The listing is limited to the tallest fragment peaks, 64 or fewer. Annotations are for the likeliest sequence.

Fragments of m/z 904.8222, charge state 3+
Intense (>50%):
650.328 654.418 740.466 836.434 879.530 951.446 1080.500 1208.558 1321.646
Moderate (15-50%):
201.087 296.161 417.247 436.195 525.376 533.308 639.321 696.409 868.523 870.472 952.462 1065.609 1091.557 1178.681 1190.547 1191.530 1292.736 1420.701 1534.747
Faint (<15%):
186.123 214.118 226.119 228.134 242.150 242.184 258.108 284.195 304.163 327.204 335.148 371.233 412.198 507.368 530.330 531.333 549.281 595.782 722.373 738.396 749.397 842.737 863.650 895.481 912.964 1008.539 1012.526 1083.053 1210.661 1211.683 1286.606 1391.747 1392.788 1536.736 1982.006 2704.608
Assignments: y2 = 335.148, y3 = 436.195, y4 = 549.281, y5 = 650.328, y6 = 749.397, y7 = 836.434, y8 = 951.446, y9 = 1080.500, y10 = 1208.558, y11 = 1321.646, y12 = 1420.701, y13 = 1534.747, b3 = 284.195, b5 = 525.376, b6 = 654.418, b8 = 879.530, b9 = 1065.609, b9 2+ = 533.308, b10 = 1178.681, b11 = 1292.736, b12 2+ = 696.409, y10-H2O = 1190.547, y10-NH3 = 1191.530, y10-H2O 2+ = 595.782, b5-H2O = 507.368, int. NV-CO = 186.123, int. NV = 214.118, int. PQ = 226.119, int. IN = 228.134, int. LQ = 242.150, int. LK = 242.184, int. QE = 258.108, int. INV = 327.204, int. PQW = 412.198, int. PQWIN = 639.321, int. PQWINV = 738.396
Best match: AVLKLEPQWINVLQEDSVTLTC(cam)R
Reliability: confident
Mods: carbamidomethylation on C22
Monoisotopic mass: 2711.4316 Da
Cleavages seen: 17 of 22
Precursor neutral mass: 2711.445 Da
Order taken from the database: A1-L3, K4-L5, P7-Q8, C22-R23

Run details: The biological material was derived from Homo sapiens. Extracellular vesicles isolated from macrophage culture supernatants, digested and analysed by LC-MS/MS on a Q Exactive. Conditions of this sample: material: extracellular vesicles from monocyte-derived macrophages. Proteins were digested with trypsin. The technique used to fragment the peptides was HCD.